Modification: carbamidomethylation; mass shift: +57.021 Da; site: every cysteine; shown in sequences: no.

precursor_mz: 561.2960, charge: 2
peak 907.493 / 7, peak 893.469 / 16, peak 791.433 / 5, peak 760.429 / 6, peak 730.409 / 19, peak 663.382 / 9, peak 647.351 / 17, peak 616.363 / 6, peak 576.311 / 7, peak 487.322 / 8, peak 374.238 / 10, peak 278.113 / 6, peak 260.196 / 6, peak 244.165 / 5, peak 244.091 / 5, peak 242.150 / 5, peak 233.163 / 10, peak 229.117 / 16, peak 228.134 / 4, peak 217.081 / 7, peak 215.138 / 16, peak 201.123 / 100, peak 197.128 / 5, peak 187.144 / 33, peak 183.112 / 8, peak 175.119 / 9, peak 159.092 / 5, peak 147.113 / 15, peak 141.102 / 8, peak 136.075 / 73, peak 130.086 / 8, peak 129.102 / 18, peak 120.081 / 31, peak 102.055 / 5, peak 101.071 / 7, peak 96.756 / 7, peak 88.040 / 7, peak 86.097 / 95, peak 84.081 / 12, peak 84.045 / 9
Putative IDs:
  DLYNELNLK - 99%
Modified residues: none
Elemental formula: C50H80N12O17
Calculated mass: 1120.5764 Da
Cleavages seen: 7 of 8
Source protein: Farnesyl pyrophosphate synthase (TRIADDRAFT_31406, B3S8W6)
Residues: 302-310
Precursor neutral mass: 1120.577 Da
Interpreted peaks:
immonium E-H2O 84.045
immonium K-NH3 84.081
immonium L/I 86.097
a1 88.040
immonium E 102.055
y1-H2O 129.102
y1-NH3 130.086
immonium Y 136.075
y1 147.113
a2 201.123
int. LN 228.134
b2 229.117
int. NE 244.091
y4++ 244.165
y2 260.196
int. YN 278.113
y3 374.238
y4 487.322
y5 616.363
y6 730.409
y7 893.469

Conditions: The sample analysed here came from Trichoplax sp. H2. Conditions of this sample: material: whole animals. The digestion used trypsin. Spectra from Q Exactive, fragmentation method HCD.